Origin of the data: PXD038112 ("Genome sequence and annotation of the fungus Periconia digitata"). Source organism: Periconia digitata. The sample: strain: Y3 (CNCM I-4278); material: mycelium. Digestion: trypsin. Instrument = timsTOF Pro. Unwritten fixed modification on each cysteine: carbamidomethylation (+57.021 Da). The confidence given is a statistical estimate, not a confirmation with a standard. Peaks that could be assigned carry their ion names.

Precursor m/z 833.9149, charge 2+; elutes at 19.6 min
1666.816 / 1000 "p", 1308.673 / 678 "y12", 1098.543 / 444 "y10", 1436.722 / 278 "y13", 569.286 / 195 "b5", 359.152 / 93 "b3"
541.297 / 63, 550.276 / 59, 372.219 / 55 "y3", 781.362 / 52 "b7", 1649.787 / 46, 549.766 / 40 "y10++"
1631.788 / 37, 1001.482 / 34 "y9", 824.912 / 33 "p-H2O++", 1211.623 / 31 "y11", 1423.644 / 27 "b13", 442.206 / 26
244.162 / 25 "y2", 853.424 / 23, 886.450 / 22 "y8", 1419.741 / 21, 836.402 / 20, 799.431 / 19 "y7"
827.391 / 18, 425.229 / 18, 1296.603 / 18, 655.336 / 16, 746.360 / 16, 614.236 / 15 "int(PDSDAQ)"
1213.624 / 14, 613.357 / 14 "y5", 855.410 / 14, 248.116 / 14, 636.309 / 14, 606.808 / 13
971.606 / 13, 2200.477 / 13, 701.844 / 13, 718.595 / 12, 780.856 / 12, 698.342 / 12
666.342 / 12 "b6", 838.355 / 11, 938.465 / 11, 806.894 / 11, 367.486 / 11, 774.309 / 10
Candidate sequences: {"TEQPLPDSDAQIQPK": 0.99}
PTMs: none; Elemental formula: C71H115N19O27; Intensity explained: 84%; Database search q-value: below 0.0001; Measured neutral mass: 1665.815 Da; Residues the ladder does not order: T1-E2, D9-A10, Q11-I12, P14-K15